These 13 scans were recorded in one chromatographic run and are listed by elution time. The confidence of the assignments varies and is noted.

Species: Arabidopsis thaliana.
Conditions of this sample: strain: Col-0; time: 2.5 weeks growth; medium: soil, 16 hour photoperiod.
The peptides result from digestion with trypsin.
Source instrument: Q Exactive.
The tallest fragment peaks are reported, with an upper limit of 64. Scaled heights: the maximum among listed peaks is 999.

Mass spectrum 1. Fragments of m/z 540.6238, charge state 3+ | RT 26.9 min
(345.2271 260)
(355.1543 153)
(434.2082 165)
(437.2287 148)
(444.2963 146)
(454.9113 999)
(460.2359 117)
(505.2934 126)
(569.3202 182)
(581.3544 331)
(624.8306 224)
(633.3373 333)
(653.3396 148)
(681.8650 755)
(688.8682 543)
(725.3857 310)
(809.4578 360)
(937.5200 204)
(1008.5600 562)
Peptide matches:
- VASPQ[+0.9840]QAQEVHVAVR, toss-up
- VASPQQ[+0.9840]AQEVHVAVR, long shot
Positional isomers that this scan does not fully resolve.
Protein: Triosephosphate isomerase, chloroplastic (TIM, Q9SKP6)
Residues: 235-249
Measured neutral mass: 1618.850 Da
Annotated peaks for the first candidate: {"454.9113": "y12^3", "681.8650": "y12^2", "1008.5600": "y9", "633.3373": "y11^2", "581.3544": "y5", "725.3857": "y13^2", "345.2271": "y3", "624.8306": "y11-17^2", "937.5200": "y8", "444.2963": "y4"}

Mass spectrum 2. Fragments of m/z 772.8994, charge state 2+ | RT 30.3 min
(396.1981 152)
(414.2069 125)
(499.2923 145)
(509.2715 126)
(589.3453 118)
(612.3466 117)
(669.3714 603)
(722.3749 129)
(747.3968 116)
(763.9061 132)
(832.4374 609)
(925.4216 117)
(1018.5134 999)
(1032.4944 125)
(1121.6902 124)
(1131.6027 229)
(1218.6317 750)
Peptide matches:
- TPQSIWYGPDRPK, near certain
Mods: none
Elemental formula: C71H105N19O20
Intensity explained: 76%
Bond coverage: 7 of 12
Measured neutral mass: 1543.784 Da
Order not fixed by the main ion series: P2-Q3, P9-K13
Annotated peaks: {"1018.5134": "y8", "1218.6317": "y10", "832.4374": "y7", "669.3714": "y6", "1131.6027": "y9", "722.3749": "y12^2", "509.2715": "b5-18", "612.3466": "y5"}

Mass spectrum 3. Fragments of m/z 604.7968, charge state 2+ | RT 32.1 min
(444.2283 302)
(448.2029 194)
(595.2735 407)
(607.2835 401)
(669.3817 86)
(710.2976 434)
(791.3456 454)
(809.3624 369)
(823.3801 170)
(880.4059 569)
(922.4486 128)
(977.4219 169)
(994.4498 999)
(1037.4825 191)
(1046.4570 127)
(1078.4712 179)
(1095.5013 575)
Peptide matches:
- ITNGLDFE[+57.0215]DK, toss-up
- ITNGLDFEDK[+57.0215], long shot
- ITNGLDFED[+57.0215]K, long shot
Positional isomers that this scan does not fully resolve.
Measured neutral mass: 1207.579 Da
Annotated peaks for the first candidate: {"994.4498": "y8", "1095.5013": "y9", "880.4059": "y7", "710.2976": "y5", "595.2735": "y4", "448.2029": "y3", "1078.4712": "y9-17", "823.3801": "y6", "977.4219": "y8-17"}

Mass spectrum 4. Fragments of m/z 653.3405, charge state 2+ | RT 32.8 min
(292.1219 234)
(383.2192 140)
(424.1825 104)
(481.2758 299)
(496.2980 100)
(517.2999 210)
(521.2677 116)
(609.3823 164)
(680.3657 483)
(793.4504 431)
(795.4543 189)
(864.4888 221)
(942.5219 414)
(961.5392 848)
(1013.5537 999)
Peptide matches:
- ETNPALYGELAK, very likely
Mods: none
Elemental formula: C58H92N14O20
Intensity explained: 52%
Bond coverage: 5 of 11
Measured neutral mass: 1304.666 Da
Order not fixed by the main ion series: E1-N3, G8-K12
Annotated peaks: {"961.5392": "y9", "680.3657": "y6", "793.4504": "y7", "481.2758": "y9^2", "864.4888": "y8", "517.2999": "y5", "424.1825": "b4-18"}

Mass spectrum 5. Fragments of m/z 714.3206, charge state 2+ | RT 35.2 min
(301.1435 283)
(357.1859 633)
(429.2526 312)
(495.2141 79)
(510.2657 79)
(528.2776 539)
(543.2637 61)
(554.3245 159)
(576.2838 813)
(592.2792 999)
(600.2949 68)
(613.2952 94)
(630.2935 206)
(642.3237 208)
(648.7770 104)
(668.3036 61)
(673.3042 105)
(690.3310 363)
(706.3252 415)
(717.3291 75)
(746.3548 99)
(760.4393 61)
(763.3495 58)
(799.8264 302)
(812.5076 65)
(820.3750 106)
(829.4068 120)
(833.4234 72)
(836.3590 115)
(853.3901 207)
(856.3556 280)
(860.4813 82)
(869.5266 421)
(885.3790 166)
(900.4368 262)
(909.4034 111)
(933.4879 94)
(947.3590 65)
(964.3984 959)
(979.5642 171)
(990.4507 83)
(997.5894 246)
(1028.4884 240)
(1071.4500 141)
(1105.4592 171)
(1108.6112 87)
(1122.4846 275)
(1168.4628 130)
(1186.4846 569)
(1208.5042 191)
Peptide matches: none found
Measured neutral mass: 1426.627 Da

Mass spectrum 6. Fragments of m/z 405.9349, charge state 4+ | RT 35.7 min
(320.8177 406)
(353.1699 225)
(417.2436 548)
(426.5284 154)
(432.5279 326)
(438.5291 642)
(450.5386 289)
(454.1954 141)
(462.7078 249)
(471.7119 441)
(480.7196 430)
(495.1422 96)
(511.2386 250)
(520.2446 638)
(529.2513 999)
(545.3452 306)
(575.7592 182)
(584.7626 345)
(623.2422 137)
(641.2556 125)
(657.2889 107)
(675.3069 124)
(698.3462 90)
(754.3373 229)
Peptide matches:
- DGVYEPDFEKLER, carrying an aluminium ion in place of three protons (+23.958 Da) at an undetermined site, very likely
Measured neutral mass: 1619.710 Da
Annotated peaks: {"529.2513": "y8^2", "520.2446": "y8-18^2", "417.2436": "y3", "471.7119": "y7-18^2", "480.7196": "y7^2", "320.8177": "y7^3", "584.7626": "y9-18^2", "545.3452": "y4", "450.5386": "y10^3", "754.3373": "int(PDFE[+23.9581]KL)", "353.1699": "y8^3", "641.2556": "int(PDFE[+23.9581]K)", "675.3069": "y10^2", "698.3462": "y5"}

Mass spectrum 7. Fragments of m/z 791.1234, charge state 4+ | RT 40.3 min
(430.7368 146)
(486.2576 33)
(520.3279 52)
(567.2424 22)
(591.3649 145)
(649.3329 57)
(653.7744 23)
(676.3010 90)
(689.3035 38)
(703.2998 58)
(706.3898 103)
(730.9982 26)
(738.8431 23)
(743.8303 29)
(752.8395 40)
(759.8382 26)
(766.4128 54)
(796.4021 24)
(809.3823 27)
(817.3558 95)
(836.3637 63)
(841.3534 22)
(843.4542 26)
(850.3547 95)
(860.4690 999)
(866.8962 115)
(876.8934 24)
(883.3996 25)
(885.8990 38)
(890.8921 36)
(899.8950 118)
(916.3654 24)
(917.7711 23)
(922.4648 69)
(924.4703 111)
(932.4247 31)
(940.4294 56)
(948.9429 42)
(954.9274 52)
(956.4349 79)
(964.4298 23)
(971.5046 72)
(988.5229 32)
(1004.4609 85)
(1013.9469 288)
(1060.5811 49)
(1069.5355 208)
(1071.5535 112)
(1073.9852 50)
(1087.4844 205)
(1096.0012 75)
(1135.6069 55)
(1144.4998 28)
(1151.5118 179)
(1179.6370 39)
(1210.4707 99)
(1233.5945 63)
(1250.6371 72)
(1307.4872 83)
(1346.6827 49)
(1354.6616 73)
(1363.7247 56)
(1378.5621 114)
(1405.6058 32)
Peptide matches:
- YM[+15.9949]VFACSDSRVCPSHVLDFQPGDAFVVR, very likely
Mods: oxidation on M2
Elemental formula: C140H209N37O41S3
Intensity explained: 62%
Bond coverage: 11 of 27
Measured neutral mass: 3160.464 Da
Order not fixed by the main ion series: Y1-S9, R10-C12, P13-H15, P21-G22, F25-R28
Annotated peaks: {"860.4690": "y8", "1013.9469": "b18^2", "1087.4844": "b19^2", "1151.5118": "b20^2", "430.7368": "y8^2", "591.3649": "y5", "899.8950": "b16^2", "1378.5621": "b12", "1071.5535": "y19^2", "706.3898": "y6", "850.3547": "b15^2", "676.3010": "b18^3", "956.4349": "b17^2", "971.5046": "y9-17", "1250.6371": "y11", "1233.5945": "y11-17", "649.3329": "int(PSHVLD)", "1363.7247": "y12", "1135.6069": "y10", "520.3279": "y4", "1346.6827": "y12-17", "890.8921": "b16-18^2", "486.2576": "y9-17^2", "988.5229": "y9", "567.2424": "b15^3", "841.3534": "b15-18^2"}

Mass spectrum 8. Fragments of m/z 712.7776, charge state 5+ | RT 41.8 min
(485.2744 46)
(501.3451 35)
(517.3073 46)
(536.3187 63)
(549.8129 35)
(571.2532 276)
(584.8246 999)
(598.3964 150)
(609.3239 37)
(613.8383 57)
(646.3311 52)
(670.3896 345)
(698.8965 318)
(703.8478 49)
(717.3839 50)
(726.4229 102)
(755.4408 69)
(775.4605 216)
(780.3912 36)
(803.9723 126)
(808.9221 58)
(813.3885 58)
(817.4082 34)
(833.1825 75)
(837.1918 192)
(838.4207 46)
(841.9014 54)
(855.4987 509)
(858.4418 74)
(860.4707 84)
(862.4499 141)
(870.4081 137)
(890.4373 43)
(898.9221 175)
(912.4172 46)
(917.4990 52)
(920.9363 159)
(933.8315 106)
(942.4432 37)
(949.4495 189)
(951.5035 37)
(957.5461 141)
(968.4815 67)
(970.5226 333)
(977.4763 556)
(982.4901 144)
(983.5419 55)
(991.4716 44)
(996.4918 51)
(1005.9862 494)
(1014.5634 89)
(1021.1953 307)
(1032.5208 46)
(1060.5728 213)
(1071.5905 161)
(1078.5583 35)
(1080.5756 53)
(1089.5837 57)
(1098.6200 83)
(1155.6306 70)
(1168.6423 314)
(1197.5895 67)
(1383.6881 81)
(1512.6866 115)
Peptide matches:
- ITNGLDFEDKLHPGGPFDPLGLAK[+57.0215]DPEQGALLK, long shot
- ITNGLDFEDKLH[+57.0215]PGGPFDPLGLAKDPEQGALLK, long shot
- ITNGLDFEDK[+57.0215]LHPGGPFDPLGLAKDPEQGALLK, long shot
Positional isomers that this scan does not fully resolve.
Measured neutral mass: 3558.852 Da
Annotated peaks for the first candidate: {"977.4763": "b18^2", "855.4987": "y8", "670.3896": "y12^2", "970.5226": "y9", "698.8965": "y13^2", "1021.1953": "y28^3", "571.2532": "int(PGGPFD)", "803.9723": "y15^2", "933.8315": "y26^3", "1383.6881": "b12", "1155.6306": "y10", "755.4408": "y14^2", "968.4815": "b18-18^2", "536.3187": "y15^3", "613.8383": "y11^2", "983.5419": "y18^2", "1080.5756": "y21-17^2", "485.2744": "int(LAK[+57.0215]D)", "890.4373": "b8", "501.3451": "y5"}

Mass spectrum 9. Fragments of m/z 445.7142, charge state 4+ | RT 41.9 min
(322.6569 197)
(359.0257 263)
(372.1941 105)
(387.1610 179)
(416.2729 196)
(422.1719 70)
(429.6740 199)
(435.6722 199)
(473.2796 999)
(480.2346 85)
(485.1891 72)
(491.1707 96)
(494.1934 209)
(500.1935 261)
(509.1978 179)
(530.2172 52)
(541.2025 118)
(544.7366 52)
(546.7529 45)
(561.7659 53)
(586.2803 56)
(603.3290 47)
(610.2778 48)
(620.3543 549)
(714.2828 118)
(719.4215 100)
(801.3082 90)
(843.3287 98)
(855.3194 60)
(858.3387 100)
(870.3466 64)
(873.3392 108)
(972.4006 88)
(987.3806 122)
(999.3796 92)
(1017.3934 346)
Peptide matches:
- STPFQPYSEVFGIQR and an aluminium ion in place of three protons (+23.958 Da), position not fixed by the fragments, long shot
- STPFQPYSEVFGLQR, carrying an aluminium ion in place of three protons (+23.958 Da) at an undetermined site, long shot
I/L variants: identical fragment masses.
Measured neutral mass: 1778.828 Da
Annotated peaks for the first candidate: {"473.2796": "y4", "620.3543": "y5", "719.4215": "y6", "480.2346": "y8^2", "561.7659": "y9^2", "610.2778": "y10^2", "603.3290": "y5-17"}

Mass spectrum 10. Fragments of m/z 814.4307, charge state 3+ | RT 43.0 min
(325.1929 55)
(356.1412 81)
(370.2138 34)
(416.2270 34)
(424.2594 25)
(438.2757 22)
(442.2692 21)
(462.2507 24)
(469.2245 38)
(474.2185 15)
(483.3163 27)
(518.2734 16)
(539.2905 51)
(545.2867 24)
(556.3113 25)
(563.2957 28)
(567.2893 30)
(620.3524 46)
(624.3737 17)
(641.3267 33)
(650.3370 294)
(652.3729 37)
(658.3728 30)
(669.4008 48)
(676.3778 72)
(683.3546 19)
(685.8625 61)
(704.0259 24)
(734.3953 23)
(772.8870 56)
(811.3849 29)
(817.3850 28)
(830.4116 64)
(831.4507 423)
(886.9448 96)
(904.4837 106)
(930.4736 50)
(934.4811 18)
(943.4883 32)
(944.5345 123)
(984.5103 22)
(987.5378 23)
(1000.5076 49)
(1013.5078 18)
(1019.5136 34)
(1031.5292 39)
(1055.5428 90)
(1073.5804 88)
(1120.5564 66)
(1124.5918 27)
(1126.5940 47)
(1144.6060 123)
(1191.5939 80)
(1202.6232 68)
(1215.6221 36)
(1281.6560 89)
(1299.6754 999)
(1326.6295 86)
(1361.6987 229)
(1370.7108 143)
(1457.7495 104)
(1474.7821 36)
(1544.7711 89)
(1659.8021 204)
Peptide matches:
- TLVQNLLDSSAPEELPNHLTLH, near certain
Mods: none
Elemental formula: C107H173N29O36
Intensity explained: 70%
Bond coverage: 15 of 21
Protein: Small ribosomal subunit protein uS4c (rps4, P56799)
Residues: 146-167
Measured neutral mass: 2440.270 Da
Order not fixed by the main ion series: T1-Q4, H18-L19, T20-H22
Annotated peaks: {"1299.6754": "y11", "831.4507": "y7", "650.3370": "y11^2", "1659.8021": "y15", "1370.7108": "y12", "944.5345": "y8", "1457.7495": "y13", "886.9448": "y16^2", "1281.6560": "y11-18", "1544.7711": "y14", "1073.5804": "y9", "676.3778": "int(PNHLTL)", "1202.6232": "y10", "830.4116": "y15^2", "685.8625": "y12^2", "772.8870": "y14^2", "539.2905": "b5-17", "1000.5076": "y18^2", "669.4008": "b6", "620.3524": "y5", "652.3729": "b6-17", "370.2138": "y3", "416.2270": "y7^2", "641.3267": "y11-18^2", "943.4883": "y17^2", "563.2957": "int(PNHLT)", "1124.5918": "b11-18", "424.2594": "b4-18", "556.3113": "b5", "462.2507": "int(LPNH)", "734.3953": "y6", "442.2692": "b4", "934.4811": "y17-18^2"}

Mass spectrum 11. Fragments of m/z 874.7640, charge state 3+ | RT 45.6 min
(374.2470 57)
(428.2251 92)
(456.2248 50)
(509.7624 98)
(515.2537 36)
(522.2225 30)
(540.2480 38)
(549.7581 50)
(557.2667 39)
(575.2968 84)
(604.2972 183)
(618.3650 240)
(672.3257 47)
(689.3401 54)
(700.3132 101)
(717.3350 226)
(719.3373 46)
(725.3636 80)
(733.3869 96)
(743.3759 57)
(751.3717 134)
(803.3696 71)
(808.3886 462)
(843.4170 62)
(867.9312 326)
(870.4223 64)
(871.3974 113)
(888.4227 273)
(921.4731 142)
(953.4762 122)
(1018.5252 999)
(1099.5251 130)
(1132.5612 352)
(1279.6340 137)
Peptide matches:
- GLAGSGNPAYPGGPFFNPLGFGK[+27.9949]DEK, toss-up
Measured neutral mass: 2621.270 Da
Annotated peaks: {"1018.5252": "y9", "808.3886": "y7", "1132.5612": "y10", "867.9312": "y16^2", "888.4227": "b10", "604.2972": "y5", "921.4731": "y8", "1279.6340": "y11", "751.3717": "y6", "1099.5251": "b13", "871.3974": "b10-17", "509.7624": "y9^2", "725.3636": "b9", "870.4223": "b10-18", "456.2248": "int(PGGPF)", "557.2667": "b7", "540.2480": "b7-17"}

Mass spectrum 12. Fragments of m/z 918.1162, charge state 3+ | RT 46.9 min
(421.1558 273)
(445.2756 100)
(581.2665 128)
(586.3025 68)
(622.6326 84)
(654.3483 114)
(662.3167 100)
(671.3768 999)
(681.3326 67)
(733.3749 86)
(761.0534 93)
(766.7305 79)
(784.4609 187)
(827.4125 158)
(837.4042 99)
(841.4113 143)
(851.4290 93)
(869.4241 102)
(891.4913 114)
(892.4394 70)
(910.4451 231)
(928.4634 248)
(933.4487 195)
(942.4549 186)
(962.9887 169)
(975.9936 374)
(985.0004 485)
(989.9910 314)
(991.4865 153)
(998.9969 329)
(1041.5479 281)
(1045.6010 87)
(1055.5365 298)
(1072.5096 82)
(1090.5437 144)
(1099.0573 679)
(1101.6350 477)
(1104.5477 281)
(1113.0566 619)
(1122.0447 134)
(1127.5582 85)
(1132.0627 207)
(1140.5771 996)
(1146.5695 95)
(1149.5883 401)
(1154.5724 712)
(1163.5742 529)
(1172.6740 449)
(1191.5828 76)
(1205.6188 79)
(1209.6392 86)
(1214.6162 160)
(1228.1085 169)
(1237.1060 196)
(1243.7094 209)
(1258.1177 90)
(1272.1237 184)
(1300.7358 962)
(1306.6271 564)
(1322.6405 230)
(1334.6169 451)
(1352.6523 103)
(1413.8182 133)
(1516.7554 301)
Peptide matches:
- GPLNNWATHLSDPLHT[+27.9949]TIIDTFSSS, toss-up
- GPLNNWATHLSDPLHTT[+27.9949]IIDTFSSS, toss-up
Positional isomers that this scan does not fully resolve.
Measured neutral mass: 2751.327 Da
Annotated peaks for the first candidate: {"1154.5724": "b21-18^2", "1113.0566": "b20^2", "1306.6271": "b12", "1163.5742": "b21^2", "998.9969": "b18^2", "989.9910": "b18-18^2", "1516.7554": "b14", "1055.5365": "b19^2", "1104.5477": "b10", "1237.1060": "b22^2", "933.4487": "b17-18^2", "942.4549": "b17^2", "1272.1237": "b23-17^2", "1228.1085": "b22-18^2", "827.4125": "b15^2", "991.4865": "b9", "869.4241": "y8", "837.4042": "b8-17", "851.4290": "y8-18", "1191.5828": "b11"}

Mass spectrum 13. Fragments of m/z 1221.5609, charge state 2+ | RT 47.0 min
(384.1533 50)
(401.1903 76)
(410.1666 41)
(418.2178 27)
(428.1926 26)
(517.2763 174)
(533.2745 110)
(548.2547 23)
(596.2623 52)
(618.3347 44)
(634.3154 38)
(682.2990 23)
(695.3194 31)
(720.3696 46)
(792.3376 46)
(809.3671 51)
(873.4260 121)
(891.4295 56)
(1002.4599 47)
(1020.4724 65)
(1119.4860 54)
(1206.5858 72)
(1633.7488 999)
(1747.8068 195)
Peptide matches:
- WVDFFNPDSQSVEW[+15.9949]ATPWSK, long shot
- WVDFFNPDSQSVEWATPW[+15.9949]SK, long shot
Positional isomers that this scan does not fully resolve.
Measured neutral mass: 2441.107 Da
Annotated peaks for the first candidate: {"1633.7488": "y14", "1747.8068": "y15", "517.2763": "y4", "873.4260": "y7-18", "1206.5858": "y10", "1020.4724": "y8", "891.4295": "y7", "809.3671": "b6", "1002.4599": "y8-18", "792.3376": "b6-17", "618.3347": "y5", "695.3194": "b5", "548.2547": "b4"}